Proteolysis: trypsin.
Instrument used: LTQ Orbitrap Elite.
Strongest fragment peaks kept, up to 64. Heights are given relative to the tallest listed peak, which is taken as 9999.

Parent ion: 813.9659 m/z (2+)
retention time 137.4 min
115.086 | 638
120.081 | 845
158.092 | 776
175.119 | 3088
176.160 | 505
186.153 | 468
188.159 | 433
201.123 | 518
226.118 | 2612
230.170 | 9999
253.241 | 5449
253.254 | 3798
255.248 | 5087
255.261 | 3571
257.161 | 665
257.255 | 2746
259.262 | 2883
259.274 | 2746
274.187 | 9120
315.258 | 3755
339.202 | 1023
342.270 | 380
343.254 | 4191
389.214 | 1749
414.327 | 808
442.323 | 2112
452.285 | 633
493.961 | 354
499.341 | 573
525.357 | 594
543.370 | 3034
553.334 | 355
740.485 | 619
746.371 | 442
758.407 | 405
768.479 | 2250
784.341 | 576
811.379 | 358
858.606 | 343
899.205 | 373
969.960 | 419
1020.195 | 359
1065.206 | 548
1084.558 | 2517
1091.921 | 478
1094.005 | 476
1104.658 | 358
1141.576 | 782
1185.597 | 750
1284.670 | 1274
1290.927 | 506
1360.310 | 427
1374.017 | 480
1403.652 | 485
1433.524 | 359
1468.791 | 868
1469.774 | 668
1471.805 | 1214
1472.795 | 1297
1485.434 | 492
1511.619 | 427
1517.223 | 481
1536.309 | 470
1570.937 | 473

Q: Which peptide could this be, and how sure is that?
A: (tmt)-IVTPQILEDDVR (confidence 0.99)

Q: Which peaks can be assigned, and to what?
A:
230.17 intact tag
274.19 y2
343.25 b1
315.26 a1
175.12 y1
543.37 b3
1084.56 y9
768.48 b5
442.32 b2
389.21 y3
1284.67 y11
339.20 internal-PQI
414.33 a2
158.09 y1-NH3
1185.60 y10
257.16 y2-NH3
452.29 internal-PQIL
740.49 a5
525.36 b3-H2O
746.37 y6

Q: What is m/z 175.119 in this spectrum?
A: That peak, m/z 175.119, is y1: the last residue (R), charge 1+.

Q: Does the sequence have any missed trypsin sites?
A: Zero.